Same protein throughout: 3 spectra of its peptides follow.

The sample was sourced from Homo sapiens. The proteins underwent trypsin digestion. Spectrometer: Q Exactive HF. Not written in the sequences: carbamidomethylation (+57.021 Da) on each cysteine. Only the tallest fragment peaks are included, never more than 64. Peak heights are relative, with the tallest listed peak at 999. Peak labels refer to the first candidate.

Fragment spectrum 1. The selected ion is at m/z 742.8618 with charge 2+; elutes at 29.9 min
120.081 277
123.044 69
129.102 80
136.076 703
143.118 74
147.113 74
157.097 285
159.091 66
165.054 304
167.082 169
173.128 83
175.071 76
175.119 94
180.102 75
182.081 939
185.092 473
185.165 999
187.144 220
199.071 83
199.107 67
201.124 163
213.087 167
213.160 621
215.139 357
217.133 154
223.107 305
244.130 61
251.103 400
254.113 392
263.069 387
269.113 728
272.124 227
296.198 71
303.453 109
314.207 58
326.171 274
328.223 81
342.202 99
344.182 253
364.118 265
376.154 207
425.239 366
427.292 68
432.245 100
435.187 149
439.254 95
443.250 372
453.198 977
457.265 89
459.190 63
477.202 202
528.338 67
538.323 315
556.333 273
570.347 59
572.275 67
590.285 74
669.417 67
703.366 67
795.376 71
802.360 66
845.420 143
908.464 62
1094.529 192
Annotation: y1 +Y 182.081 | y2 +S 269.113 | y4 +PS 453.198 | b2 +VI 213.160 | b3 +E 342.202 | b4 +T 443.250 | b5 +L 556.333 | b6 +L 669.417 | y2-H2O 251.103 | y4-H2O 435.187 | b4-H2O 425.239 | b5-H2O 538.323 | a2 185.165 | a3 314.207 | a5 528.338 | internal-PS-CO 157.097 | internal-PS-H2O 167.082 | internal-SS 175.071 | internal-PS 185.092 | internal-TL-CO 187.144 | internal-TP 199.107 | internal-TL 215.139 | internal-PSS-H2O 254.113 | internal-M(ox)D 263.069 | internal-PSS 272.124 | internal-IET-H2O 326.171 | internal-TLL 328.223 | internal-IET 344.182 | internal-M(ox)DT 364.118 | internal-LM(ox)D 376.154 | internal-IETL 457.265 | internal-LM(ox)DT 477.202 | Y immonium 136.076
Possible peptides:
1. VIETLLM(ox)DTPSSY	99%

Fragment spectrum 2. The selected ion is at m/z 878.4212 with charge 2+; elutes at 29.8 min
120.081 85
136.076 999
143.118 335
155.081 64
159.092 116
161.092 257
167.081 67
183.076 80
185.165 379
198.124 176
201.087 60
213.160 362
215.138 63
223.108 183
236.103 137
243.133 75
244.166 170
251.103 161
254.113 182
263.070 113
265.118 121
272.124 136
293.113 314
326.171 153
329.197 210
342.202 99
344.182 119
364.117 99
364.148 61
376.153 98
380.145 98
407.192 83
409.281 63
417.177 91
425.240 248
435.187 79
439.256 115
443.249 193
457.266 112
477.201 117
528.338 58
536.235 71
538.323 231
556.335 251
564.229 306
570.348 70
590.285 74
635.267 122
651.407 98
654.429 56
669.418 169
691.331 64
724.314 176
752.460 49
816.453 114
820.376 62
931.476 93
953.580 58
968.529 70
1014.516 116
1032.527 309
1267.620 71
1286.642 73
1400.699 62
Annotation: y2 +AA 161.092 | y7 724.314 | b2 +VI 213.160 | b3 +E 342.202 | b4 +T 443.249 | b5 +L 556.335 | b6 +L 669.418 | b7 +M(ox) 816.453 | b8 +D 931.476 | b9 +T 1032.527 | y3-H2O 272.124 | y4-H2O 435.187 | b4-H2O 425.240 | b5-H2O 538.323 | b6-H2O 651.407 | b7-CH4SO 752.460 | b9-CH4SO 968.529 | b9-H2O 1014.516 | a2 185.165 | a5 528.338 | internal-EA-H2O 183.076 | internal-EA 201.087 | internal-TL 215.138 | internal-SY-CO 223.108 | internal-IE 243.133 | internal-SY 251.103 | internal-M(ox)D 263.070 | internal-YE-CO 265.118 | internal-YE 293.113 | internal-IET-H2O 326.171 | internal-IET 344.182 | internal-M(ox)DT 364.117 | internal-YEA 364.148 | internal-LM(ox)D 376.153 | internal-SYE 380.145 | internal-IETL 457.266 | internal-LM(ox)DT 477.201 | internal-PSSYE 564.229 | internal-PSSYEA 635.267 | Y immonium 136.076
Possible peptides:
1. VIETLLM(ox)DTPSSYEAA	99%

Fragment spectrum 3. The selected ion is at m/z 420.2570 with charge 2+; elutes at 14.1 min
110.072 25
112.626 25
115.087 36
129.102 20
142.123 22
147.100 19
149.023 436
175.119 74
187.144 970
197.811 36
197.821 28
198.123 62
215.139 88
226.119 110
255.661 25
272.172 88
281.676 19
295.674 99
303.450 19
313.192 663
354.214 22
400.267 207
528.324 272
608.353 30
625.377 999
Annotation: y1 +R 175.119 | y2 +P 272.172 | y3 +K 400.267 | y4 +Q 528.324 | y5 +P 625.377 | y5++ 313.192 | b2 +TL 215.139 | y5-NH3 608.353 | a2 187.144 | internal-PQ-CO 198.123 | internal-PQ 226.119 | internal-PQK 354.214
Possible peptides:
1. TLPQKPR	99%

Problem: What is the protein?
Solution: Uteroglobin (SCGB1A1, P11684).

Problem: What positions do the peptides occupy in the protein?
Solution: VIETLLMDTPSSY (30-42), VIETLLMDTPSSYEAA (30-45), TLPQKPR (68-74).

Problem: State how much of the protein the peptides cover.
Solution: Out of 91 residues, 23; that is 25%.